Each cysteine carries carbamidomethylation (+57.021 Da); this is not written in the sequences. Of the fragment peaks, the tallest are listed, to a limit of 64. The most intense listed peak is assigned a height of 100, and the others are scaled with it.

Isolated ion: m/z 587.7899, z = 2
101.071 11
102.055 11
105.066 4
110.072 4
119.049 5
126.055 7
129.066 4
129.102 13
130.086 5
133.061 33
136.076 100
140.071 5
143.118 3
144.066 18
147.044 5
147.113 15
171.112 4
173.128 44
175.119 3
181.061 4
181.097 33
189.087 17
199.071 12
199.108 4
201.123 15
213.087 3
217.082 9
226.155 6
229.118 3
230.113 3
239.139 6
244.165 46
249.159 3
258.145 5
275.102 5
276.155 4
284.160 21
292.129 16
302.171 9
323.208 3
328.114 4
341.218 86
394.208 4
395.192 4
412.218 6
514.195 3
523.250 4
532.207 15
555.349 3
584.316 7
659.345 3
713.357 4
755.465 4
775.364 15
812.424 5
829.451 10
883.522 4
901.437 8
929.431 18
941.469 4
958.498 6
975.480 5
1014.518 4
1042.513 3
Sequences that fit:
1. DTEGLRQELN (99%)
PTMs: none | Elemental formula: C47H79N15O20 | Theoretical neutral mass: 1173.5626 Da | Mass error: +2.3 ppm | Intensity explained: 22% | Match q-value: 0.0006 | Protein match: Apolipoprotein A-I (APOA1, A0A9L0RR06) | Species: Equus caballus | Cleavage: one end was not made by the enzyme | Residues the ladder does not order: D1-T2, G4-L5, R6-E8
What each peak is: 133.061 y1 | 929.431 b8 | 189.087 a2 | 199.071 b2-H2O | 102.055 immonium E | 101.071 immonium Q | 829.451 y7 | 217.082 b2 | 901.437 a8 | 958.498 y8 | 812.424 y7-NH3 | 941.469 y8-NH3 | 328.114 b3-H2O | 1014.518 a9 | 229.118 y2-NH3 | 1042.513 b9 | 659.345 y5

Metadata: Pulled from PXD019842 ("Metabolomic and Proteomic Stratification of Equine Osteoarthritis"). The biological material was derived from Equus caballus. Experimental condition: material: synovial fluid; extract: ProteoMiner depleted. Digestion protease: trypsin. The instrument was Q Exactive.